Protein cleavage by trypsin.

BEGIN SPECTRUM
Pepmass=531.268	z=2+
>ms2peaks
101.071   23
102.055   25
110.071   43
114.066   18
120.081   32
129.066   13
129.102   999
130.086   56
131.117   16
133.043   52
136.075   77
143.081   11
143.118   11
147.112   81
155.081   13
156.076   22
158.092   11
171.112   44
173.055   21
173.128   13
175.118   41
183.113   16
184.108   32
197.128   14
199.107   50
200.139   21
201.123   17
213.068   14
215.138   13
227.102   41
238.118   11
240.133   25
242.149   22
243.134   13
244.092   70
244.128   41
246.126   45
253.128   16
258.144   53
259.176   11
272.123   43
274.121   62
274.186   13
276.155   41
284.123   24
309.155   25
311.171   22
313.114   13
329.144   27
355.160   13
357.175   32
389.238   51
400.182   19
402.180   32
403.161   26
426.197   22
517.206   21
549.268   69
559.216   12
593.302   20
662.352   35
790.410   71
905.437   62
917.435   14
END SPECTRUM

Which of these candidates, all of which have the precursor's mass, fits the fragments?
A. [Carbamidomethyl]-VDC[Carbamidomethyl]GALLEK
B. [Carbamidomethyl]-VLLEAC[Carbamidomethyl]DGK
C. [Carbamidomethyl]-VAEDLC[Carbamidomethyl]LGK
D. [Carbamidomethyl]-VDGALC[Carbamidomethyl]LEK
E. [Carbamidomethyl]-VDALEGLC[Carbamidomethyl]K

D fits best. Matching the b and y ions to the spectrum gives 6 for A, 2 for B, 3 for C, 10 for D and 4 for E.

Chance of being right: 90%
Fragment ions:
129.10 a1
147.11 y1
790.41 y7
244.09 internal DGA
549.27 y4
274.12 internal LC[Carbamidomethyl]
905.44 y8
130.09 y1-NH3
258.14 y2-H2O
133.04 immonium C(cam)
389.24 y3
246.13 internal LC[Carbamidomethyl]-CO
272.12 b2
244.13 a2
276.16 y2
662.35 y5
357.18 internal DGAL
402.18 internal GALC[Carbamidomethyl]
329.14 b3
403.16 internal C[Carbamidomethyl]LE
102.06 immonium E
101.07 internal GA-CO
242.15 internal GAL
173.06 internal DG
400.18 b4
129.07 internal GA
215.14 internal LE-CO
243.13 internal LE